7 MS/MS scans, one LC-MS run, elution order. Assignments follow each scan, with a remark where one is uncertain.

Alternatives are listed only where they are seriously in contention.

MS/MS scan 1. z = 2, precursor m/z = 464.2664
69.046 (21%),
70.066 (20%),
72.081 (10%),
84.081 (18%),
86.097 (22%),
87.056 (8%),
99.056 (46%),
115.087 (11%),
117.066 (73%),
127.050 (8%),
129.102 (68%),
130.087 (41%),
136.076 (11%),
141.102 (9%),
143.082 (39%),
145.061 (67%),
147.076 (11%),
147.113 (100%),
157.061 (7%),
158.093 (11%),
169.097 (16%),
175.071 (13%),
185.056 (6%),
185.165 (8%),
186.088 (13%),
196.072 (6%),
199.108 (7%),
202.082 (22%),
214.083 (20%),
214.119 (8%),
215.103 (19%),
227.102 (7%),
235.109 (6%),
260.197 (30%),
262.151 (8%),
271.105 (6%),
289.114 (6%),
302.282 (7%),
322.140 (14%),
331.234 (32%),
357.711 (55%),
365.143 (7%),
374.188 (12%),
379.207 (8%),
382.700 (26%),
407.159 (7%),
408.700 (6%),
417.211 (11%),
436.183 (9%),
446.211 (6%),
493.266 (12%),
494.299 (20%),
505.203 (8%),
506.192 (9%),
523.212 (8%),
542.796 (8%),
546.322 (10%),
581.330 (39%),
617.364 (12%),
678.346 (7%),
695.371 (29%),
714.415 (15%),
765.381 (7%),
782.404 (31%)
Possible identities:
1. AAAPAAVAASK, probability 0.80
2. another sequence or form, probability 0.20
Interpreted peaks:
70.066: imm(P)
72.081: imm(V)
84.081: imm(K-17)
115.087: a(2)
129.102: y(1)-18
130.087: y(1)-17
143.082: b(2)
147.113: y(1)
214.119: b(3)
357.711: y(8)^2+
546.322: y(6)
617.364: y(7)
714.415: y(8)
Probably co-isolated: GSSNSYAIK/2 at m/z 463.73, with b(2) 145.061, y(2) 260.197, y(3) 331.234, y(4) 494.299, y(5) 581.330, y(6) 695.371, y(7) 782.404

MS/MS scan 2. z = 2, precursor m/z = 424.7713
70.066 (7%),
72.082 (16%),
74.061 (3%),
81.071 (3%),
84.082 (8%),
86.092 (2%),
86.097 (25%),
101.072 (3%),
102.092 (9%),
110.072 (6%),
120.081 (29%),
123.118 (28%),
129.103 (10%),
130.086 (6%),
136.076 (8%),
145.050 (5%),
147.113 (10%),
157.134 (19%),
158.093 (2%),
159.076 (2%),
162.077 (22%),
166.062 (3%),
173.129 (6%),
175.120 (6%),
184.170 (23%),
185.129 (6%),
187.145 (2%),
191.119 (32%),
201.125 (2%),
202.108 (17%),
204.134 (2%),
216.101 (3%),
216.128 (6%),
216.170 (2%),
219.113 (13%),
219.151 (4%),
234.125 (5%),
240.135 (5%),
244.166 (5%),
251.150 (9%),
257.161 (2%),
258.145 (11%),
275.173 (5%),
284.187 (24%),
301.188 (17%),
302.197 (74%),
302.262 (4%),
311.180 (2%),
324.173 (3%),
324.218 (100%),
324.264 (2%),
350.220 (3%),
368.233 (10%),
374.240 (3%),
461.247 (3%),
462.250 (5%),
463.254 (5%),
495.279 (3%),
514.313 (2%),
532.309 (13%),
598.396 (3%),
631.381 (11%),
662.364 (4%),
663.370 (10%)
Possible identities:
1. LHVVVPGK, probability 0.80
2. another sequence or form, probability 0.20
Interpreted peaks:
70.066: imm(P)
72.082: imm(V)
84.082: imm(K-17)
86.097: imm(L/I)
110.072: imm(H)
129.103: y(1)-18
130.086: y(1)-17
147.113: y(1)
204.134: y(2)
251.150: b(2)
301.188: y(3)
350.220: b(3)
368.233: y(7)^2+
598.396: y(6)

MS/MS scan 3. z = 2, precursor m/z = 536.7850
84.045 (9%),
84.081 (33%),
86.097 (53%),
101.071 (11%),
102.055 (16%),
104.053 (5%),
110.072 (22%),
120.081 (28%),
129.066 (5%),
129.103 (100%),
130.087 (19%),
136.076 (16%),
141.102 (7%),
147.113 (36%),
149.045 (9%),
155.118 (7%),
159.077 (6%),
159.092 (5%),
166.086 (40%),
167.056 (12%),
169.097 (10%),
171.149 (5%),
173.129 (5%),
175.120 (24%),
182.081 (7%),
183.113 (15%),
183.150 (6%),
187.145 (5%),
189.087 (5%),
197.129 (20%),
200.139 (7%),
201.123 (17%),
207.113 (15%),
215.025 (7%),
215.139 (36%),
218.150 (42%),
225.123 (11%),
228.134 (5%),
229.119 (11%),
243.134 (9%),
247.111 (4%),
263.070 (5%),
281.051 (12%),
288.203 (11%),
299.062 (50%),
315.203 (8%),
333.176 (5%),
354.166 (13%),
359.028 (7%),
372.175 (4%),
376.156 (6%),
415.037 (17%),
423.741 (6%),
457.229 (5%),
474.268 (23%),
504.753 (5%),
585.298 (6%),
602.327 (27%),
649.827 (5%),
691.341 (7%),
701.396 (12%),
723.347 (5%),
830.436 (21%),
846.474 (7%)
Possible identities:
1. EIEVQGEIR, probability 0.95
Mass error: -0.6 ppm
Matched intensity: 30%
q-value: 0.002
Residues the ladder does not order: E1-I2, G6-E7
Interpreted peaks:
84.045: imm(E-18)
86.097: imm(L/I)
101.071: imm(Q)
102.055: a(1)
175.120: y(1)
215.139: a(2)
225.123: b(2)-18
243.134: b(2)
288.203: y(2)
354.166: b(3)-18
372.175: b(3)
474.268: y(4)
585.298: y(5)-17
602.327: y(5)
701.396: y(6)
830.436: y(7)

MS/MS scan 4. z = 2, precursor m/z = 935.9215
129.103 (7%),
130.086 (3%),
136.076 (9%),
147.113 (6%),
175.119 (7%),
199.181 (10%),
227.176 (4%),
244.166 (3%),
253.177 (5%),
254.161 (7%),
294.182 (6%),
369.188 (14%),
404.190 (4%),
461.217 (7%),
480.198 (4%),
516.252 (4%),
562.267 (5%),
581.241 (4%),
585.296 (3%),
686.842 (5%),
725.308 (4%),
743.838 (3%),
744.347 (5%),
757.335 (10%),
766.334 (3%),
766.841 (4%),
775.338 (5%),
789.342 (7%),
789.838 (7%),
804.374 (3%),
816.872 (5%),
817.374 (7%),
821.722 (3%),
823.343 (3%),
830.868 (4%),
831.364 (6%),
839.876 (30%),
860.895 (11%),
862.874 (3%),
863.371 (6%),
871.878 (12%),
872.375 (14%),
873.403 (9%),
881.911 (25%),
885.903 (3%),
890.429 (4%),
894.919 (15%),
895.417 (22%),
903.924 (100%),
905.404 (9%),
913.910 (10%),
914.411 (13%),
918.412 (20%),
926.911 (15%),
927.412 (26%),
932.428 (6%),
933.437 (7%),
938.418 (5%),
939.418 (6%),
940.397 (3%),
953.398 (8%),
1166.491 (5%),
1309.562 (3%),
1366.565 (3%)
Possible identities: unassigned

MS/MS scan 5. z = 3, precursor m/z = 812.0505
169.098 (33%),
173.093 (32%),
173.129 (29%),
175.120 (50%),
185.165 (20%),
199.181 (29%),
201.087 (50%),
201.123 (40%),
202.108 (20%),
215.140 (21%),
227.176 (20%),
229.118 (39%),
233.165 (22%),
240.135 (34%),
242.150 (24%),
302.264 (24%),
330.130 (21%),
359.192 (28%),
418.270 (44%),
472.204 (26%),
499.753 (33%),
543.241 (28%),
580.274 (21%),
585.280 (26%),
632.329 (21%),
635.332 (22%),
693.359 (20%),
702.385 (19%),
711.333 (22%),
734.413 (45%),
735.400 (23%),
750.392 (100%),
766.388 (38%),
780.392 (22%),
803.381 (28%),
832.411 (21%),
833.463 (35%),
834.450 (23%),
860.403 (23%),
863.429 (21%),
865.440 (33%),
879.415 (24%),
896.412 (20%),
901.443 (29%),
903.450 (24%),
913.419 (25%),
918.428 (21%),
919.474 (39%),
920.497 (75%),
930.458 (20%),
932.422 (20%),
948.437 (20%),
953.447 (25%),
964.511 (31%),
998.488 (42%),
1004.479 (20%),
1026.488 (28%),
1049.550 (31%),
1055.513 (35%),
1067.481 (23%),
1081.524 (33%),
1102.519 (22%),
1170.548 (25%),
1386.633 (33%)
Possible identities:
1. LTM(ox)KDNEADGFFEGIGGAIYNR, probability 0.90
Mass error: +1.1 ppm
Matched intensity: 15%
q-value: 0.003
Residues the ladder does not order: L1-T2, M3-F12, G14-I15, G16-N21
Interpreted peaks:
175.120: y(1)
215.140: b(2)
750.392: y(7)
920.497: y(9)
1049.550: y(10)

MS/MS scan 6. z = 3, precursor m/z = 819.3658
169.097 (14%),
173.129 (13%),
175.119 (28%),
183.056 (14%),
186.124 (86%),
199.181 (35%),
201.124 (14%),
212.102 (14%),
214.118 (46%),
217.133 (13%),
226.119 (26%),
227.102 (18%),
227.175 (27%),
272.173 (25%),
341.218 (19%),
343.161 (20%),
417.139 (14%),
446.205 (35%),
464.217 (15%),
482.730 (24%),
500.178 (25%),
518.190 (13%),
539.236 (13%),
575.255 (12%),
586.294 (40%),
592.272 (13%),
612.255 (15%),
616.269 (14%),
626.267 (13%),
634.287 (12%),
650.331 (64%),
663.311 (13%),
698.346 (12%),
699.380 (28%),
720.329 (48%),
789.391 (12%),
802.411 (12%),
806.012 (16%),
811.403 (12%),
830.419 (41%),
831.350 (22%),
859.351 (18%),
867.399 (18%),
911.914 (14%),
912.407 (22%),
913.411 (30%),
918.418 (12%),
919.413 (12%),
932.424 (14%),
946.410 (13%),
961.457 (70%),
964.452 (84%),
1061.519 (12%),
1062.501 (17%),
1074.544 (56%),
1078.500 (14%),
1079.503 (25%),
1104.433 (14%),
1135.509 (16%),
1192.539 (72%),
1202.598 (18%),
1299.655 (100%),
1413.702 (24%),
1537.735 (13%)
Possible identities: unassigned

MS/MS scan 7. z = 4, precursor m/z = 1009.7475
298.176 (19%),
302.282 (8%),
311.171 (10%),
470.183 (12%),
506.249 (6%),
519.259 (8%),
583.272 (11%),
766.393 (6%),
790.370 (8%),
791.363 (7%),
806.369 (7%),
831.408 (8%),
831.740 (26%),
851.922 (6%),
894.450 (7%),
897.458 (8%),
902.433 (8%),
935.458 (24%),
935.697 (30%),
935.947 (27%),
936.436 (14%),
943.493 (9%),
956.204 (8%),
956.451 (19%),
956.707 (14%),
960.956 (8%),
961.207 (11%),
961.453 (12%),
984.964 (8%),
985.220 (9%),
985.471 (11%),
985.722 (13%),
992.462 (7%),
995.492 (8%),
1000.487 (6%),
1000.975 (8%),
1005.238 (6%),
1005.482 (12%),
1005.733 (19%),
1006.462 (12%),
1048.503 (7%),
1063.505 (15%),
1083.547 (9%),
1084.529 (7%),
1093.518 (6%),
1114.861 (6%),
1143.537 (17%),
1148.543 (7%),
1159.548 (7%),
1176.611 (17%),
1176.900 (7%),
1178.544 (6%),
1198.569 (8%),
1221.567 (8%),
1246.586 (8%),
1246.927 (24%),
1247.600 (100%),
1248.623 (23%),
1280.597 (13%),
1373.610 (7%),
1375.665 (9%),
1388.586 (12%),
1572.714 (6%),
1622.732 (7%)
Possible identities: no peptide assigned

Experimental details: The sample was obtained from Ectocarpus siliculosus. The sample: strain: Ec32; material: histones from isolated nuclei; extract: acid-extracted histones, SDS-PAGE gel band, protease digest. The digestion used trypsin. Instrument: Q Exactive HF-X, HCD.